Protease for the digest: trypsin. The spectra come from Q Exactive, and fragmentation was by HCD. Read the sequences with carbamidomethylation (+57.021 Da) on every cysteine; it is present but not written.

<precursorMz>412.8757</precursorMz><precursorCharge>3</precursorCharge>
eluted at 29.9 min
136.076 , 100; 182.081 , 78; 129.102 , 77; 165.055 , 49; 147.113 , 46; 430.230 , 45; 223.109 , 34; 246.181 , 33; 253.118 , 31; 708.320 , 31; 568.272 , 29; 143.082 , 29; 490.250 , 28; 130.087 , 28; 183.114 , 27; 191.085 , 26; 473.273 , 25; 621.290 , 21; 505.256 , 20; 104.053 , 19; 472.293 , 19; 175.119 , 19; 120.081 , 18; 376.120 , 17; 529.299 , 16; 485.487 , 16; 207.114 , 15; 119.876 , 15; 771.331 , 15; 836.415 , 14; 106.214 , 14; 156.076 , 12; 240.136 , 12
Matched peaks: 147.113 y1, 246.181 y2, 490.250 y4, 621.290 y5, 708.320 y6, 430.230 b4, 529.299 b5, 129.102 y1-H2O, 130.087 y1-NH3, 183.114 b2-NH3, 376.120 internal-MED, 104.053 imm(M)
Match: KATEVSMEDVK (99%)
Modifications: none; Molecular formula: C51H89N13O20S; Calculated mass: 1235.6068 Da; Precursor mass error: -1.2 ppm; Intensity explained: 40%; Neutral mass: 1235.605 Da; Residues the ladder does not order: K1-E4, E8-D9